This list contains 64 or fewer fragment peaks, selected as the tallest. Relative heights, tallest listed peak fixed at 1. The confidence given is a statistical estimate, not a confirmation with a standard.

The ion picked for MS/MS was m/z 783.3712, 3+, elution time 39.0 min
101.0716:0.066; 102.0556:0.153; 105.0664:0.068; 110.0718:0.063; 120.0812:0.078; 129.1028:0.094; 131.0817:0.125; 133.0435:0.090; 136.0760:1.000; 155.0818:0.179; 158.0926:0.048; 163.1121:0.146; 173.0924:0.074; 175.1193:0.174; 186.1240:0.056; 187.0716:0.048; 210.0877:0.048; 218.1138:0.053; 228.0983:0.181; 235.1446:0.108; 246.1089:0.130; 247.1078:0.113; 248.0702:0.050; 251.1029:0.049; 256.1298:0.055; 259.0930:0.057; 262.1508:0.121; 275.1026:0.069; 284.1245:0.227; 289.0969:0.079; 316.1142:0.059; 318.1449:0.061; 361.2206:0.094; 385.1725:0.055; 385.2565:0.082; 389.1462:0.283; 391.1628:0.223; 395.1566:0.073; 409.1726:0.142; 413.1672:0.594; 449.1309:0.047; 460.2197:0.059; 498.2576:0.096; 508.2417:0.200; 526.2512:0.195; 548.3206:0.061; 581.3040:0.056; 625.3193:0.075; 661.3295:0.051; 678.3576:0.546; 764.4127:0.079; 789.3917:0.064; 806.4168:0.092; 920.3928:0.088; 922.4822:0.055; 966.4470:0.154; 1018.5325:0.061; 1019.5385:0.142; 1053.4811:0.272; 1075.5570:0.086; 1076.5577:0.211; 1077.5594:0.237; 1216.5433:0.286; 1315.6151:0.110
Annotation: 175.1193 = y1, 262.1508 = y2, 361.2206 = y3, 581.3040 = y5, 678.3576 = y6, 806.4168 = y7, 966.4470 = y8, 1053.4811 = y9, 1216.5433 = y10, 1315.6151 = y11, 246.1089 = b2, 409.1726 = b3, 508.2417 = b4, 920.3928 = b8, 158.0926 = y1-NH3, 661.3295 = y6-NH3, 789.3917 = y7-NH3, 228.0983 = b2-H2O, 391.1628 = b3-H2O, 131.0817 = a1, 218.1138 = a2, 155.0818 = internal PG, 187.0716 = internal GE, 248.0702 = internal SC(cam), 251.1029 = internal SY, 259.0930 = internal EE, 284.1245 = internal PGE, 289.0969 = internal C(cam)Q, 316.1142 = internal GEE, 318.1449 = internal PGY, 413.1672 = internal PGEE, 526.2512 = internal PGEEI, 625.3193 = internal PGEEIV, 101.0716 = imm(Q), 102.0556 = imm(E), 133.0435 = imm(C(cam)), 136.0760 = imm(Y)
Peptide: (cam)-TSYVPGEEIVYSC(cam)QPGYVSR
Probability: 0.70

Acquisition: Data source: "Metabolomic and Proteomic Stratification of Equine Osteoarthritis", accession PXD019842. Organism: Equus caballus. The sample: material: synovial fluid; extract: native (no depletion). The protein sample was treated with trypsin for digestion. The instrument used was Q Exactive.